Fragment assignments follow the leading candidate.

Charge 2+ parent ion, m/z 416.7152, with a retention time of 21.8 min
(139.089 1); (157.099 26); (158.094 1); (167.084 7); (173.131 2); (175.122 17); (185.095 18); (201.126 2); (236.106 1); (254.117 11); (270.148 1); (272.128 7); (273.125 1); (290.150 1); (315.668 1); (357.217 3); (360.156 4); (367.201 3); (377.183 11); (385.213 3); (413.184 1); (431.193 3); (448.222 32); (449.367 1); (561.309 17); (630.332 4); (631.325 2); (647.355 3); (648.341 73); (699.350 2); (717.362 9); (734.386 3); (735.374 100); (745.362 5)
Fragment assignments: 157.10 is a2 | 158.09 is y1-NH3 | 167.08 is b2-H2O | 173.13 is internal-SL-CO | 175.12 is y1 | 185.10 is b2 | 201.13 is internal-SL | 254.12 is b3-H2O | 272.13 is b3 | 273.13 is y2-NH3 | 290.15 is y2 | 315.67 is y6-H2O^2+ | 357.22 is a4 | 360.16 is y3-NH3 | 367.20 is b4-H2O | 377.18 is y3 | 385.21 is b4 | 431.19 is y4-NH3 | 448.22 is y4 | 561.31 is y5 | 630.33 is y6-H2O | 648.34 is y6 | 717.36 is y7-H2O | 735.37 is y7
Match: PSSLASDR (near certain, 99%)
Elemental formula: C33H57N11O14 | Calculated monoisotopic mass: 831.4086 Da | Mass error: +8.6 ppm | Observed mass: 831.416 Da | Order not shown by the fragments: none

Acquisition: The sample was prepared from Homo sapiens. Ion dissociation was performed by HCD.